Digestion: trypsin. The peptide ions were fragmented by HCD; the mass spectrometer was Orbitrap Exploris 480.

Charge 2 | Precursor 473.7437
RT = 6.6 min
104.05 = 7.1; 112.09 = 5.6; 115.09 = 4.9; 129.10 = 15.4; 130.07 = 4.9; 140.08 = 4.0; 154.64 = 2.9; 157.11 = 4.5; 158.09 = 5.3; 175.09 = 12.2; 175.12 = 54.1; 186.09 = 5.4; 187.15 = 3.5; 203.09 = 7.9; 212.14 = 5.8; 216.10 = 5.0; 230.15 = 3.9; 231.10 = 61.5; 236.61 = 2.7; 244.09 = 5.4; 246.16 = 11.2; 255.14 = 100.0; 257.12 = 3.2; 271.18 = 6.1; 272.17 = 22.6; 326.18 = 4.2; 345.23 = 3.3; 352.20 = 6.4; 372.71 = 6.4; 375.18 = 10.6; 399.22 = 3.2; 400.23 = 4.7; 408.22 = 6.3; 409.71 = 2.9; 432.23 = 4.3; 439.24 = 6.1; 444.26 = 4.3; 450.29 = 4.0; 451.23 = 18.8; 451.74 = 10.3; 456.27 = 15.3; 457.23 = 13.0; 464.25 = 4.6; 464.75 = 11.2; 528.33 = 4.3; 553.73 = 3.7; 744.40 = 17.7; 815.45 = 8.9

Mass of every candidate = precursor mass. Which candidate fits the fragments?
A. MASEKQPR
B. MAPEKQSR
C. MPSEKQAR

A, namely MASEKQPR. Matched b and y ions by option: 9 for A, 6 for B and 4 for C.

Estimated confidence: 99%
Matched peaks: 255.14: y2-NH3; 175.12: y1; 272.17: y2; 744.40: y6; 175.09: a2; 464.75: prec-H2O²⁺; 815.45: y7; 203.09: b2; 104.05: M immonium; 372.71: y6²⁺; 408.22: y7²⁺; 112.09: R-NH3 immonium; 158.09: y1-NH3; 400.23: y3; 157.11: y1-H2O; 528.33: y4; 399.22: y7-H2O²⁺